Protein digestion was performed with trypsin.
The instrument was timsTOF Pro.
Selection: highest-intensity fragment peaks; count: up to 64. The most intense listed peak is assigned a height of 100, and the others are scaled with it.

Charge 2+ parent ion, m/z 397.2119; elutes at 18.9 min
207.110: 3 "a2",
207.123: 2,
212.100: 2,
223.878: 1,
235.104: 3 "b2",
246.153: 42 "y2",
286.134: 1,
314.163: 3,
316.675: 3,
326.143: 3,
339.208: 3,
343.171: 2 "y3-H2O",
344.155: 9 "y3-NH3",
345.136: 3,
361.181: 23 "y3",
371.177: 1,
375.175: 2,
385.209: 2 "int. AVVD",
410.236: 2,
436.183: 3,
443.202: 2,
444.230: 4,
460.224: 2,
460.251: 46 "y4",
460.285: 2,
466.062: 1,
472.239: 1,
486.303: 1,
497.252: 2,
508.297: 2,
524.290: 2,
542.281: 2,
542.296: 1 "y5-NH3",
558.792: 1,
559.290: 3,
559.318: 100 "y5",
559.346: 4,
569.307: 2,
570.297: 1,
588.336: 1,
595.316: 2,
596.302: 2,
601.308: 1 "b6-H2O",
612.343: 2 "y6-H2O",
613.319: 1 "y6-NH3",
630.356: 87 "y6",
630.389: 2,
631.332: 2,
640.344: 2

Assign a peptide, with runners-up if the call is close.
{"YAVVDAR": 0.99}

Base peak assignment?
The peak at m/z 559.318 is y5: the last 5 residues (VVDAR), charge 1+.

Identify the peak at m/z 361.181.
The ion y3 gives the peak at m/z 361.181; it corresponds to the last 3 residues (DAR), charge 1+.

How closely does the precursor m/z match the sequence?
A theoretical m/z of 397.2138 puts the error at -4.7 ppm.

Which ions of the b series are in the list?
b2.